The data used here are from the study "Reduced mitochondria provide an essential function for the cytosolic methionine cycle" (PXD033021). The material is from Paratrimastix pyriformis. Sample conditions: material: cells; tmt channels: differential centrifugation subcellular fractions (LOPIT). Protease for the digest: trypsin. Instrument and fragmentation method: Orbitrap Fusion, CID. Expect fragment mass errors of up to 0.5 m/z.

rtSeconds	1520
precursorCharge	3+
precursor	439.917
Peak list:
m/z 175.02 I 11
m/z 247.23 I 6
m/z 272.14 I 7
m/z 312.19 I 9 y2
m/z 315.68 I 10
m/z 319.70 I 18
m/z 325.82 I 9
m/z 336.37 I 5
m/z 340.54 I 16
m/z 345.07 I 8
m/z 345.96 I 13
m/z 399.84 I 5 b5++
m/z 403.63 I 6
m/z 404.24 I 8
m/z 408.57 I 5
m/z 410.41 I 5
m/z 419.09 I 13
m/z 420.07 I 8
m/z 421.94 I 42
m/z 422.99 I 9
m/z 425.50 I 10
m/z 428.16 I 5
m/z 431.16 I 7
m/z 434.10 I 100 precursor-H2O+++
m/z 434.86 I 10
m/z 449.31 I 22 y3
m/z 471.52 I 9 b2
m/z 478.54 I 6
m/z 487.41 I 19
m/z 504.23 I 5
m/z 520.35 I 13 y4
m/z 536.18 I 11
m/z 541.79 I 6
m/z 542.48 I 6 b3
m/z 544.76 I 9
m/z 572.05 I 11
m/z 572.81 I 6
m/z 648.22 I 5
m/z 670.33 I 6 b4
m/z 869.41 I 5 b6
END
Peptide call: (tmt)-LQAQQAHHR
How sure: 99%
Alternative assignments: nothing close
Modified residues: a TMT 6/10/11-plex tag on the N-terminus | Matched intensity: 36% | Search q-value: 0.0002 | Protein match: Mitogen-activated protein kinase (PAPYR_4431, A0ABQ8UNS7) | Residues: 379-387 | Organism: Paratrimastix pyriformis | Observed mass: 1316.729 Da